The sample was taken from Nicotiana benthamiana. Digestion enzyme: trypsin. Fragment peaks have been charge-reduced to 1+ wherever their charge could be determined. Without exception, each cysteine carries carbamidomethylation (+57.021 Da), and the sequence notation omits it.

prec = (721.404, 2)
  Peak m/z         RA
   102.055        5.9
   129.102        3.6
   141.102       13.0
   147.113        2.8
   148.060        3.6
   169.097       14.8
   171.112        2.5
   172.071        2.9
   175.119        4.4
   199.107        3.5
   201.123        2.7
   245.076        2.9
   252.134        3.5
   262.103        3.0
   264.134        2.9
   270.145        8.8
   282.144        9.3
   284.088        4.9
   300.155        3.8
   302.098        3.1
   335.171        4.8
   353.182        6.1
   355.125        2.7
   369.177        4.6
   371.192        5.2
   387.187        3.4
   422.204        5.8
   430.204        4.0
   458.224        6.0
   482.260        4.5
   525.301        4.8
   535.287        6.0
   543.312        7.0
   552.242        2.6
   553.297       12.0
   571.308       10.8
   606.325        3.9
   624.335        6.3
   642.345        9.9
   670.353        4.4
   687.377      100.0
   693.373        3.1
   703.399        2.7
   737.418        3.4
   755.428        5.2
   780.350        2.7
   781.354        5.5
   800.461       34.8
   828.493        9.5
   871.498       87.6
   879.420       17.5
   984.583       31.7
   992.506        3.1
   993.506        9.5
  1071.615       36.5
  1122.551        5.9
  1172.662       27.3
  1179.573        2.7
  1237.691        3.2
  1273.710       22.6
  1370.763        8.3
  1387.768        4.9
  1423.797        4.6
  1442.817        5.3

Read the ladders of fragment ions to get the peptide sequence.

The neutral mass of the precursor (m/z 721.404, 2+) is 1440.793 Da.

The y series is read from the C-terminus and starts from water plus a proton (19.018):
y1 175.119: +156.101 = R
y ion 687.377: +512.258 = an unassigned stretch
y ion 800.461: +113.084 = L/I
y ion 871.498: +71.037 = A
y ion 984.583: +113.085 = L/I
y ion 1071.615: +87.032 = S
y ion 1172.662: +101.047 = T
y ion 1273.710: +101.048 = T
y ion 1370.763: +97.053 = P
Gap from the last y ion to MH+: 71.04 = A

b-ion series, N-terminus onward, starting at 1.007 (a proton):
b2 169.097: +168.090 = a gap that may be A + P (this step gives no order)
b3 270.145: +101.048 = T
b4 371.192: +101.047 = T
b5 458.224: +87.032 = S
b6 571.308: +113.084 = L/I
b7 642.345: +71.037 = A
b8 755.428: +113.083 = L/I

Result: APTTSLAL<512.258>R, incomplete where a mass is shown. L is written for L/I.

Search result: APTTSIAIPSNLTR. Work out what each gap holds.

PSNLT weighs 512.259, for the gap of 512.258.
The peptide's calculated mass is 1440.794 Da.

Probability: 99%
Peak assignments:
- a2, 141.102
- b2, 169.097
- PT-CO internal, 171.112
- y1, 175.119
- PT internal, 199.107
- SI internal, 201.123
- b3-H2O, 252.134
- b3, 270.145
- PTT-H2O internal, 282.144
- PTT internal, 300.155
- b4-H2O, 353.182
- b4, 371.192
- PTTS internal, 387.187
- b5, 458.224
- a6, 543.312
- b6-H2O, 553.297
- b6, 571.308
- b7-H2O, 624.335
- b7, 642.345
- y6-NH3, 670.353
- y6, 687.377
- b8-H2O, 737.418
- b8, 755.428
- y7, 800.461
- y8, 871.498
- y9, 984.583
- y10, 1071.615
- y11, 1172.662
- y12, 1273.710
- y13, 1370.763